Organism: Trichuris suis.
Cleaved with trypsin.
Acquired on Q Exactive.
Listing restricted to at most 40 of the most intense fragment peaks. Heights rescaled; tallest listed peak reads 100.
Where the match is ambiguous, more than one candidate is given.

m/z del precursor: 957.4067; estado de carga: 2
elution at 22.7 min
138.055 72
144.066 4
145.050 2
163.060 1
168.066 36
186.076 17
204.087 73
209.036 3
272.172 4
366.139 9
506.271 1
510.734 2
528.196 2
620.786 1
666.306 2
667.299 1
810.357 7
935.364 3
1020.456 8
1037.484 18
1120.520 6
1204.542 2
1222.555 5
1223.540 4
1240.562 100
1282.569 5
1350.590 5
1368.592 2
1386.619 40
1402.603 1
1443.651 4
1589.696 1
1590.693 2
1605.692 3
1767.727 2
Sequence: IN[Glycan:HexNAc2Hex2Fuc1]GSC[Carbamidomethyl]SFPR, good, 90%
Mods: an N-glycan of composition HexNAc2Hex2Fuc1 on N2 and carbamidomethylation on C5; Elemental formula: C77H124N16O38S; Calculated monoisotopic mass: 1912.7983 Da; Error: +0.3 ppm
Peak assignments:
138.055 72 "oxonium HexNAc fragment"
144.066 4 "oxonium HexNAc fragment"
145.050 2 "unassigned"
163.060 1 "unassigned"
168.066 36 "oxonium HexNAc-2H2O"
186.076 17 "oxonium HexNAc-H2O"
204.087 73 "oxonium HexNAc"
209.036 3 "unassigned"
272.172 4 "y2"
366.139 9 "oxonium HexHexNAc"
506.271 1 "y4"
510.734 2 "unassigned"
528.196 2 "oxonium Hex2HexNAc"
620.786 1 "Y1^2"
666.306 2 "y5"
667.299 1 "unassigned"
810.357 7 "y7"
935.364 3 "unassigned"
1020.456 8 "unassigned"
1037.484 18 "Y0"
1120.520 6 "unassigned"
1204.542 2 "unassigned"
1222.555 5 "unassigned"
1223.540 4 "unassigned"
1240.562 100 "Y1"
1282.569 5 "unassigned"
1350.590 5 "unassigned"
1368.592 2 "unassigned"
1386.619 40 "Y1+Fuc"
1402.603 1 "unassigned"
1443.651 4 "Y2"
1589.696 1 "Y2+Fuc"
1590.693 2 "Y2+Fuc+i"
1605.692 3 "Y3"
1767.727 2 "Y4"